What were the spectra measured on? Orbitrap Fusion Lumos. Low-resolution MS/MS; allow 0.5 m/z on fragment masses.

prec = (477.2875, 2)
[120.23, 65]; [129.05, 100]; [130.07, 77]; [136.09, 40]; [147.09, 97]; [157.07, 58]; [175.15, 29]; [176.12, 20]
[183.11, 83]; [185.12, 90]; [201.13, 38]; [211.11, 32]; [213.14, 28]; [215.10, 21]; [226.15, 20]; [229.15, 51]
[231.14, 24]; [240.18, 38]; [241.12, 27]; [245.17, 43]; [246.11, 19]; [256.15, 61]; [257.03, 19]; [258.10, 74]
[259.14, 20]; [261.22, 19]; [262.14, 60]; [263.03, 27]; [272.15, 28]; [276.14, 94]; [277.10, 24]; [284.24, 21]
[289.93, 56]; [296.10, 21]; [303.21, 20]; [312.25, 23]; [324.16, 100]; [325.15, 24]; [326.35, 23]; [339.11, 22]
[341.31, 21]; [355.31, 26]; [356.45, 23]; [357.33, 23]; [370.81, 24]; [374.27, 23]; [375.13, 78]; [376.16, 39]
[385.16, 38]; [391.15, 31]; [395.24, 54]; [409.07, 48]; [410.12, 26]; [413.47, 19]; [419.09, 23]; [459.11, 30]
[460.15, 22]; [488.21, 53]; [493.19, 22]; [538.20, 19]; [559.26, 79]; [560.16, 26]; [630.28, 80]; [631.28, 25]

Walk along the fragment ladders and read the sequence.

Neutral precursor mass: 952.560 Da, from m/z 477.2875 at charge 2+.

Stepping through the y ions from the C-terminus, beginning from water plus a proton (19.018):
y1 147.09: +128.07 = K/Q
y2 276.14: +129.05 = E
y3 375.13: +98.99 = V
y4 488.21: +113.08 = L/I
y5 559.26: +71.05 = A
y6 630.28: +71.02 = A
Final y -> MH+: 323.29 = a gap that could be H + W

b ions, from the N-terminus, starting at a proton (1.007):
b2 211.11: +210.10 = a gap that could be L/I + P
b3 324.16: +113.05 = L/I
b4 395.24: +71.08 = A

What the steps support is [210.10 Da]LAALVE(K/Q); they leave the rest open. L stands for leucine or isoleucine, which have the same mass.

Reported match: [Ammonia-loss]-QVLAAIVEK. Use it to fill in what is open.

210.10: [Ammonia-loss]-QV, 210.100 by calculation
Peptide mass: 952.559 Da (calculated).

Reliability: high
Interpreted peaks:
ion	m/z
y1-H2O	129.05
y1	147.09
a2	183.11
b2	211.11
y2	276.14
a3	296.10
b3	324.16
y3	375.13
b4	395.24
y4	488.21
y5	559.26
y5 iso1	560.16
y6	630.28
y6 iso1	631.28